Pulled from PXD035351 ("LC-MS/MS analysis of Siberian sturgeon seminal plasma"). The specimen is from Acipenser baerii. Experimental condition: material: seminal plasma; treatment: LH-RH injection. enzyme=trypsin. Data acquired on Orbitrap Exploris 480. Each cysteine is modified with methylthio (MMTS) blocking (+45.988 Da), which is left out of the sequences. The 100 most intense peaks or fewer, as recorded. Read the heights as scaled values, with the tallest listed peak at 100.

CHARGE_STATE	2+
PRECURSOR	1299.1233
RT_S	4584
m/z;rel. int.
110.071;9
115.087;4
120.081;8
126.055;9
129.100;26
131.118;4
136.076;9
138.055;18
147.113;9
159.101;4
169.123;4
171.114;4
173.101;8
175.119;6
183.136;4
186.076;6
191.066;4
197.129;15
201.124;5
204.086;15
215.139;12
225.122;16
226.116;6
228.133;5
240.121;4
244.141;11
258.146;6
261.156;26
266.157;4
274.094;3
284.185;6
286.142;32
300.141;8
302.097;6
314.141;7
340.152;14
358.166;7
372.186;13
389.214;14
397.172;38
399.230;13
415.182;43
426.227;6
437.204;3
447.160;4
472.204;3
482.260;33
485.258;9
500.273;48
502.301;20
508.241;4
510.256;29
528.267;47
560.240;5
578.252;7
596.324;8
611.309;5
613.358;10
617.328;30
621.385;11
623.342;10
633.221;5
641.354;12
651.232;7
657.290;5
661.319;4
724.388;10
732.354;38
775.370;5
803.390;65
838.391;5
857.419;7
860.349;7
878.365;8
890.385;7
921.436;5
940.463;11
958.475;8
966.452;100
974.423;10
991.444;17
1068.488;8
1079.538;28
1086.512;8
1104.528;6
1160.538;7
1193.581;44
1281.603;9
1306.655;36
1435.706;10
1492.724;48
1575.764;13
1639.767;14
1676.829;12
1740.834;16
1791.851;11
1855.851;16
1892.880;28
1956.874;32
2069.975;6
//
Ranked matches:
- ELDGLITDTM(ox)GELNIYADDLQNK | near certain, 99%
Modified residues: oxidation on M10
Elemental formula: C110H177N27O43S
Error: +4.1 ppm
Share of listed intensity explained: 68%
Bond coverage: 20 of 22
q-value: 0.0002
Neutral mass: 2596.232 Da
Assignments: 966.452 y8, 803.390 y7, 1492.724 y13, 500.273 a5, 528.267 b5, 1193.581 y10, 415.182 b4, 732.354 y6, 397.172 b4-18, 1306.655 y11, 286.142 int(LDG), 1956.874 y17, 617.328 y5, 510.256 b5-18, 1079.538 y9, 1892.880 y17-64, 261.156 y2, 502.301 y4, 1855.851 y16, 225.122 b2-18, 389.214 y3, 1639.767 y14, 340.152 b3-18, 1575.764 y14-64, 372.186 y3-17, 215.139 a2, 641.354 b6, 1791.851 y16-64, 940.463 b9-18, 1435.706 y12, 613.358 a6, 623.342 b6-18, 724.388 b7-18, 147.113 y1, 136.076 immonium Y, 958.475 b9, 857.419 b8, 358.166 b3, 302.097 int(ADD), 2069.975 y18, 228.133 int(LN), 171.114 int(GL), 472.204 int(DDLQ)